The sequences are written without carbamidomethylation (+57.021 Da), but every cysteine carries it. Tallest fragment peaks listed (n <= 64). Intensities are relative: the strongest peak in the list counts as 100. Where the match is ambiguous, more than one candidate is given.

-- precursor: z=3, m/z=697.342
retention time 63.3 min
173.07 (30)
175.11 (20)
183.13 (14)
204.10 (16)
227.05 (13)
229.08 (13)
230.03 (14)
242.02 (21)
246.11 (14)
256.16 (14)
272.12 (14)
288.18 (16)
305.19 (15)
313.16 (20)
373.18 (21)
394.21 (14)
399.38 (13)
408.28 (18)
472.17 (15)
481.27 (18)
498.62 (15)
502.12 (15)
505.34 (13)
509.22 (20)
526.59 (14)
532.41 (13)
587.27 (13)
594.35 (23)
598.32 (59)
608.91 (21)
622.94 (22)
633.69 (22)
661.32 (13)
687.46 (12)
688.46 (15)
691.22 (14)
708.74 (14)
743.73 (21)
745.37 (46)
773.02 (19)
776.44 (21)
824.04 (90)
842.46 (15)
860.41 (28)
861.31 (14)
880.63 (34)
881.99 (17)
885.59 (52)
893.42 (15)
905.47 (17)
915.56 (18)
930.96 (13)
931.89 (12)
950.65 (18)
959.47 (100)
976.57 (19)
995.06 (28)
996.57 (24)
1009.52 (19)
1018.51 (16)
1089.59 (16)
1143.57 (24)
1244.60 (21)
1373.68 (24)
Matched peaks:
| m/z | ion |
|---|---|
| 242.02 | y2 |
| 373.18 | y3 |
| 598.32 | y5 |
| 745.37 | y6 |
| 860.41 | y7 |
| 996.57 | y8 |
| 1143.57 | y9 |
| 1244.60 | y10 |
| 622.94 | y10++ |
| 1373.68 | y11 |
| 687.46 | y11++ |
| 743.73 | y12++ |
| 824.04 | y13++ |
| 880.63 | y14++ |
| 930.96 | y15++ |
| 959.47 | y16++ |
| 995.06 | y17++ |
| 173.07 | b2 |
| 230.03 | b3 |
| 950.65 | y16-H2O++ |
| 313.16 | b4-H2O |
| 861.31 | y7 iso1 |
Possible sequences:
- TAGTICLETFK[Label:13C(6)15N(2)]DFPQMGR[Label:13C(6)15N(4)] 99%
Chemical formula: C78[13C]12H142N18[15N]6O28S2; Theoretical neutral mass: 2089.0092 Da; Share of listed intensity explained: 49%; Bonds covered: 15 of 17; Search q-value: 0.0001; Observed mass: 2089.004 Da

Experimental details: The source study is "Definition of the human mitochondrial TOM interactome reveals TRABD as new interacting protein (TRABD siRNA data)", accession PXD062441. Origin (species): Homo sapiens. The sample: strain: HEK293 Flp-In T-REx; material: whole cell lysate; medium: SILAC DMEM high glucose with 10% dialyzed FBS; time: 72 h after siRNA transfection; silac mix: TRABD siRNA versus non-targeting siRNA. The enzyme used for digestion was trypsin. The instrument was Orbitrap Ascend, and the fragmentation method was HCD. Fragment tolerance: 0.5 m/z.